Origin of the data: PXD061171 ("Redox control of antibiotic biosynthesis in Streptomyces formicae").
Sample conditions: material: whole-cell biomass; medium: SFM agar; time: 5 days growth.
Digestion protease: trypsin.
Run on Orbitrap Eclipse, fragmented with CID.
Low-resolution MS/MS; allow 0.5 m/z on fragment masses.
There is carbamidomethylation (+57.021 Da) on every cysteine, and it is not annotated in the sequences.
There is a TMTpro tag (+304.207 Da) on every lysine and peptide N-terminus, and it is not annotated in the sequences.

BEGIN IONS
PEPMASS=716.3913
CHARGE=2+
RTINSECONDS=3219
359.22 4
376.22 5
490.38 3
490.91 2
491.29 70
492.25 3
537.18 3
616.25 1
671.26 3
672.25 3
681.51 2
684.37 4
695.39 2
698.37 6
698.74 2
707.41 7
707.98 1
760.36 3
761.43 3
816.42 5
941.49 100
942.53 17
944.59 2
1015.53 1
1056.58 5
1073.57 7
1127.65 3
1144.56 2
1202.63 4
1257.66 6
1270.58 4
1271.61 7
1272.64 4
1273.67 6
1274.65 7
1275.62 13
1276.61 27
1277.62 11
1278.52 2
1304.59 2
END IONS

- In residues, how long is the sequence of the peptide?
  The peptide is 10 residues long.

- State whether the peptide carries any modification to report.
  No, none.

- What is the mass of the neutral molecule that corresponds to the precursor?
  Evaluating 2 × (m/z − 1.00728) gives 1430.768 Da.

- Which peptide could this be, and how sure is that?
  ADPEVQEALR
Assignment confidence: 0.99
Other contenders: -

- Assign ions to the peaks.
  359.22: y(3), 376.22: b(1), 491.29: b(2), 492.25: b(2) isotope, 698.37: y(6)-NH3, 707.41: precursor-H2O++, 816.42: b(5), 941.49: y(8), 942.53: y(8) isotope, 944.59: b(6), 1073.57: b(7), 1127.65: b(8)-NH3, 1144.56: b(8), 1257.66: b(9)

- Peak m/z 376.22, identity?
  Identity of m/z 376.22: b(1) - the first residue (A), charge 1+.

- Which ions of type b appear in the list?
  b1, b2, b5, b6, b7, b8 and b9.

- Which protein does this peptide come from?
  Xylose isomerase (xylA, A0A291Q1V4), residues 322 to 331.

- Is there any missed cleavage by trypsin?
  Missed sites: 0.